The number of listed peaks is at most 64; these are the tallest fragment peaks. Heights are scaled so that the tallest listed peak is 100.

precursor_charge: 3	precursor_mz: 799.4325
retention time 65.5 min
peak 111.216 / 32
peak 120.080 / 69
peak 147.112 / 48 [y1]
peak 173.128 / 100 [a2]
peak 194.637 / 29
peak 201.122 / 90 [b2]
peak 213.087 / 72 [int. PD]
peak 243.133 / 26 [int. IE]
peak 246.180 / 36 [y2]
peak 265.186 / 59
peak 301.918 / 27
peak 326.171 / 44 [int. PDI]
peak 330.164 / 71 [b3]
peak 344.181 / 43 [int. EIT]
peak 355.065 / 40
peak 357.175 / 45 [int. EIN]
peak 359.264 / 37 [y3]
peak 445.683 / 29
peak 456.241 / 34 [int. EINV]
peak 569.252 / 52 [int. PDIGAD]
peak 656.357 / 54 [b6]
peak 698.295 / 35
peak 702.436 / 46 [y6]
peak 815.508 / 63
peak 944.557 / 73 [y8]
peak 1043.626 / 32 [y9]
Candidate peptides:
1. SIEINVPDIGADEVEITEILVK, 90%
Mods: none
Share of listed intensity explained: 70%
Backbone bonds with an ion: 9 of 21
Measured neutral mass: 2395.276 Da
Residues whose order the peaks leave open: S1-I2, I4-V6, P7-E13, E15-I16, T17-I19

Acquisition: Protease: trypsin. Run on Q Exactive, fragmented with HCD.